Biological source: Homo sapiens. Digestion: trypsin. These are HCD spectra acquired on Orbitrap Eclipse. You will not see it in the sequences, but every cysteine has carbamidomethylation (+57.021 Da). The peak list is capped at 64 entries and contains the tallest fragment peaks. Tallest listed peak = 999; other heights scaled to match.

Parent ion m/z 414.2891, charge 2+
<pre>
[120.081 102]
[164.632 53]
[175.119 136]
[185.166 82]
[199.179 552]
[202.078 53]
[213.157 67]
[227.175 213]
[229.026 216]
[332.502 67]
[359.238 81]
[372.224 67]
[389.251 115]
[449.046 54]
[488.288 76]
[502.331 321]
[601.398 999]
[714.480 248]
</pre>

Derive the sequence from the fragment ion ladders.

Precursor record: m/z 414.2891 | charge 2+ | neutral mass 826.564 Da.

y series | from C-terminus | start H2O + H+ (19.018):
y1 175.119: +156.101 = R
y3 389.251: +214.132 = a gap consistent with L/I + T
y4 502.331: +113.080 = L/I
y5 601.398: +99.067 = V
y6 714.480: +113.082 = L/I
From the last y ion to the whole peptide (MH+): 113.09 = L/I

These steps get as far as LLVL{214.132}R, leaving the gaps open. Each L may be isoleucine.

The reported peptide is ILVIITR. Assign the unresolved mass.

IT accounts for the 214.132 gap (calc. 214.132).
Peptide mass: 826.564 Da (calculated).

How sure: confident
Explained peaks:
175.119  y1
389.251  y3
502.331  y4
601.398  y5
714.480  y6
227.175  b2
372.224  y3-NH3
199.179  a2
185.166  internal LV-CO
213.157  internal LV